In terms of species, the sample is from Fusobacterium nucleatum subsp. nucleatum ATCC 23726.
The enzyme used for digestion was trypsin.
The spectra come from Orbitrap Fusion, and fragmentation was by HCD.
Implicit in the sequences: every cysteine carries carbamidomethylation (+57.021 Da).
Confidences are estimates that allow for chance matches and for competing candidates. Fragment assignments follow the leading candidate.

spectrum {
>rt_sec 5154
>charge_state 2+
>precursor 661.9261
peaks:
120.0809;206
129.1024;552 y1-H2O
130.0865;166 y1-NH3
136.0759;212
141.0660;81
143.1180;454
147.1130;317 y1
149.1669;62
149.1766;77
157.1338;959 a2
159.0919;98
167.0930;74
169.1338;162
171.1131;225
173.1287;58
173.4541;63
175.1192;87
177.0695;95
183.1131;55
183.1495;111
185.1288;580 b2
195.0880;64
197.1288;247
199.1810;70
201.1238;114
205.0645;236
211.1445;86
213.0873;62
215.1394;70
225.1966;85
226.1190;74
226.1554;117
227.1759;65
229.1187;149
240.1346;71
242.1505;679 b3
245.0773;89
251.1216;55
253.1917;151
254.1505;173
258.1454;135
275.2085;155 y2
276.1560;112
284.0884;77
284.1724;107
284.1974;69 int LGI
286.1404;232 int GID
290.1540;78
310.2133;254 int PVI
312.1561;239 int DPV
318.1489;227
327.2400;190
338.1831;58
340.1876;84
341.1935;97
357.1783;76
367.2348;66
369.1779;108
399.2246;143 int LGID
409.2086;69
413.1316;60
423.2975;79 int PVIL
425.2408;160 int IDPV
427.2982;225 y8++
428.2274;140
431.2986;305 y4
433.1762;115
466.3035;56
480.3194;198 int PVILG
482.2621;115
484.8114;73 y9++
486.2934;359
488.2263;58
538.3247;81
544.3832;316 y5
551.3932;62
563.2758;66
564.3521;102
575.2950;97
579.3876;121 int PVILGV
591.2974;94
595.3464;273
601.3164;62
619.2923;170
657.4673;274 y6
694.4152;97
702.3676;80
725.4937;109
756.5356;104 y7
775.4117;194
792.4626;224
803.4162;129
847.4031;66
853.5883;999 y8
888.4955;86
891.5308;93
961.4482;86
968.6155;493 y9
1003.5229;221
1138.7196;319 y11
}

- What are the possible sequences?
  ALGIDPVILGVKK - 0.99